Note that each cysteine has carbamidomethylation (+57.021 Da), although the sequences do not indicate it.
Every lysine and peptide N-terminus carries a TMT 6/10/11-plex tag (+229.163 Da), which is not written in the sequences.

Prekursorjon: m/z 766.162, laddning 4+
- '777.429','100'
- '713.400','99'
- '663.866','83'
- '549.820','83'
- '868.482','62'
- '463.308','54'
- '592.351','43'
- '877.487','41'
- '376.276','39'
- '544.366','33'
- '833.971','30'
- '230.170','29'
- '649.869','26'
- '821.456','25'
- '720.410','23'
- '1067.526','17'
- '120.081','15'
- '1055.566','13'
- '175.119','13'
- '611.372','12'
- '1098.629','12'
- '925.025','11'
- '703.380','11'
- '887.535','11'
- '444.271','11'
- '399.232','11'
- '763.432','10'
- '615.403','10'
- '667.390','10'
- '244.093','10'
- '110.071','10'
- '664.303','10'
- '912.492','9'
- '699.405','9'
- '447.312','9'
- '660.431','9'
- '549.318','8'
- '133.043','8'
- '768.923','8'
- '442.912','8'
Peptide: GNKEPNPMVQLSIQDMTQESK (almost certain, 99%)
Modifications: only the fixed ones
Elemental formula: C122[13C]12H224N31[15N]3O42S2
Monoisotopic mass: 3060.6192 Da
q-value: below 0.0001
From protein: Extended synaptotagmin 1 (ESYT1, A0ABI7ZPZ3)
Protein positions: 495-515
Residues the ladder does not order: G1-E4, P5-N6, P7-M8, I13-Q14
Marked peaks:
777.43: b10++
713.40: b9++
663.87: b8++
549.82: b6++
868.48: b12-H2O++
463.31: y2
592.35: y3
877.49: b12++
376.28: y1
833.97: b11++
230.17: intact tag
821.46: y5
720.41: y4
1067.53: y7
1055.57: b15++
1098.63: b6
925.03: b13-H2O++
703.38: y4-NH3
887.54: b4
444.27: b4++
244.09: QD internal
768.92: b10-NH3++

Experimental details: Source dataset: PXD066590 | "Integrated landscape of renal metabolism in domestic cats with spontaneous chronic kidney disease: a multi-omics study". Species of origin: Felis catus. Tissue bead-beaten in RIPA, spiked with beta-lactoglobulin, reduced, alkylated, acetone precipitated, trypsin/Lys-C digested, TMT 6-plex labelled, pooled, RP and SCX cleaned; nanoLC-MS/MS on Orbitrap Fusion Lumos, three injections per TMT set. Recorded for this sample: material: kidney medulla. Cleavage enzyme: trypsin. What were the spectra measured on? Orbitrap Fusion Lumos.